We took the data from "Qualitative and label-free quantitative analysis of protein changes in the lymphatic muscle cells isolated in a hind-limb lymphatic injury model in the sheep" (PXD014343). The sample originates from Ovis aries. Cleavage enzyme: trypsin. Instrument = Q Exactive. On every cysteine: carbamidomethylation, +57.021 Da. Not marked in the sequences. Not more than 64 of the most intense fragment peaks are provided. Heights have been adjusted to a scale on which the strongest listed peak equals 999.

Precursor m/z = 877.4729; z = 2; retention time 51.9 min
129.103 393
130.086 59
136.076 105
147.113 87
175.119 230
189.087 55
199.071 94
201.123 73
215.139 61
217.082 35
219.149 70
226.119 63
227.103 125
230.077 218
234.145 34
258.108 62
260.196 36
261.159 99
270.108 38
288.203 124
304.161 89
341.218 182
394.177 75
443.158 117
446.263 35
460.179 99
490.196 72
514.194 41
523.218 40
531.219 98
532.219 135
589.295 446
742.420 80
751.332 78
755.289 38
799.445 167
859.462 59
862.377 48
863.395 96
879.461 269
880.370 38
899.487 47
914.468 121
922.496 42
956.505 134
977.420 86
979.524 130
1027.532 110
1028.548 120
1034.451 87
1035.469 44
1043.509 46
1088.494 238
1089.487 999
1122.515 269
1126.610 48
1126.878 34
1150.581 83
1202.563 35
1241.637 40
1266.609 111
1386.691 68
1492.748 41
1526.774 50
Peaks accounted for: y1 +K 147.11, y2 +L 260.20, y4 +GE 446.26, y8 899.49, y9 +G 956.51, y10 +A 1027.53, y11 +V 1126.61, y12 +D 1241.64, y15 +GDL 1526.77, y1-H2O 129.10, y1-NH3 130.09
First choice: VKGDLDVAGPNLEGELK
ID confidence: probable, 90%
Modified residues: none
Precursor mass error: +3.1 ppm
Bonds covered: 9 of 16
Precursor neutral mass: 1752.931 Da